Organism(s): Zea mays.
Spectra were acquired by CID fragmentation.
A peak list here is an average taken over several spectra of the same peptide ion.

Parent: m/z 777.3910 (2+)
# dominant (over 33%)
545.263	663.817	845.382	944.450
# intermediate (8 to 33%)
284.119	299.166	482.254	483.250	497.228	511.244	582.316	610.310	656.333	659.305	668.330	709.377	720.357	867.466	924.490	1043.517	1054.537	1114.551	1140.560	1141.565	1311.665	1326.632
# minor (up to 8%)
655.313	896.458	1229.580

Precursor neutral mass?
Using (m/z − 1.00728) × 2, the mass is 1552.767 Da.

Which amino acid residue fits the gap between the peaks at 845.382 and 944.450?
The residue mass of valine (V) is 99.068, which matches the gap of 99.068.

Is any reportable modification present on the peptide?
Modifications to report: none.

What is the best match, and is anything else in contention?
GGLPDAVVWNPWDK
Reliability: near certain

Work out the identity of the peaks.
y11^2: 663.817
y7: 944.450
y6: 845.382
y4: 545.263
y5: 659.305
y8: 1043.517
b7: 610.310
b8: 709.377
a6: 483.250
b6: 511.244
a7: 582.316
PDAVV internal: 482.254
y11: 1326.632
PDA internal: 284.119
y9: 1114.551
y12^2: 720.357
PDAVVW internal: 668.330
y10: 1229.580

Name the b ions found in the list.
b6, b7 and b8.

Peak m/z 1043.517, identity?
Identity of m/z 1043.517: y8 - the last 8 residues (VVWNPWDK), charge 1+.

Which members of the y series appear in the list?
y4, y5, y6, y7, y8, y9, y10, y11 and y12.